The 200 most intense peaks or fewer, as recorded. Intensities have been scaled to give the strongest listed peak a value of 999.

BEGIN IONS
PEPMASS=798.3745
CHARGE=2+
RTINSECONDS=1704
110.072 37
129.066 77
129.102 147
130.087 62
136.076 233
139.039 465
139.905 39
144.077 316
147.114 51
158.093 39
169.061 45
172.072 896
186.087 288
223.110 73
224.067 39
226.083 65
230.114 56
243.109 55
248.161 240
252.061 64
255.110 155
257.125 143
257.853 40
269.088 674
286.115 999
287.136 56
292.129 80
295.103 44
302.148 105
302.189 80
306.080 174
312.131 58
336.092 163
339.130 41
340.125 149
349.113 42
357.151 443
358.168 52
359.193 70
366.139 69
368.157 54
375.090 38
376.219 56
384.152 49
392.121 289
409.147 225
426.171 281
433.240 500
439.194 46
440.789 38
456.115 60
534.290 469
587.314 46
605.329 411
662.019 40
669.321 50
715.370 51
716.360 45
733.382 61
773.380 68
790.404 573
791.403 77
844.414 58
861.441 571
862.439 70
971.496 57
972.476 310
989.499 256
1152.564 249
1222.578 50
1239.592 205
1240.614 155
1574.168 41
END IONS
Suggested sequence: [Carbamyl]-QNASYQAGQATGQTK
Assignment confidence: probable
PTMs: carbamylation on the N-terminus | Calculated monoisotopic mass: 1594.7336 Da | Precursor mass error: +0.6 ppm | Bond coverage: 14 of 14 | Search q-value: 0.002 | Observed mass: 1594.734 Da | Stretches of unproven order: none
Peak labels:
129.07 → internal-AG
129.10 → y1-H2O
130.09 → y1-NH3
136.08 → immonium Y
144.08 → a1
147.11 → y1
158.09 → internal-NA-CO
172.07 → b1
186.09 → internal-NA
230.11 → internal-QT
248.16 → y2
257.13 → internal-QAG
269.09 → b2-NH3
286.12 → b2
287.14 → internal-TGQ
292.13 → internal-YQ
340.13 → b3-NH3
357.15 → b3
359.19 → y3-NH3
376.22 → y3
426.17 → b4-H2O
433.24 → y4
534.29 → y5
587.31 → y6-H2O
605.33 → y6
715.37 → y7-H2O
716.36 → y7-NH3
733.38 → y7
773.38 → y8-NH3
790.40 → y8
791.40 → y8 isotope
844.41 → y9-NH3
861.44 → y9
862.44 → y9 isotope
971.50 → y10-H2O
972.48 → y10-NH3
989.50 → y10
1152.56 → y11
1222.58 → y12-NH3
1239.59 → y12

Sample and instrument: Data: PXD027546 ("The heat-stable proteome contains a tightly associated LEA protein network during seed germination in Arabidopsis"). Taxon: Arabidopsis thaliana. Sample conditions: strain: Col-0; genotype: wild type; extract: heat-stable protein fraction. Digest: trypsin. Mass spectrometer: Q Exactive HF. Fragmentation method: HCD.